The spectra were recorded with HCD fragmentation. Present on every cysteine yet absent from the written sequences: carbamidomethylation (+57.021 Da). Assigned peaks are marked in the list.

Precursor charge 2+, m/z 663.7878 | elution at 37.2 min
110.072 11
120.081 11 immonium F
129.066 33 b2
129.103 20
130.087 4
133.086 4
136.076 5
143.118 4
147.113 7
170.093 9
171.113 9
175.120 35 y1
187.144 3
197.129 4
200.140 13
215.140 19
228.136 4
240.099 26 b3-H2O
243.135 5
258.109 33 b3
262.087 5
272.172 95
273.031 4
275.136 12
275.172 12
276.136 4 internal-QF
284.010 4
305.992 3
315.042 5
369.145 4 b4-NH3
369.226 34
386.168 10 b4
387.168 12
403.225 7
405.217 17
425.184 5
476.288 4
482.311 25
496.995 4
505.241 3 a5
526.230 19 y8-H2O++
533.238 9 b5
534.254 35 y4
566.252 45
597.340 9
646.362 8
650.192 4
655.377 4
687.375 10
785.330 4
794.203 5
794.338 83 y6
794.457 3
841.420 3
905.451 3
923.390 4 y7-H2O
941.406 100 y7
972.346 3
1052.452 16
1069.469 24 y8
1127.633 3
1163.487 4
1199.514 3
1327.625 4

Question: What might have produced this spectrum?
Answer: GAEQFMEETER (confident, 99%)

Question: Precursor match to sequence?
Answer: Expected m/z 663.7852; deviation +4.0 ppm.

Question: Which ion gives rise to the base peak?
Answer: You are looking at y7 at m/z 941.406, which corresponds to the last 7 residues (FMEETER), charge 1+.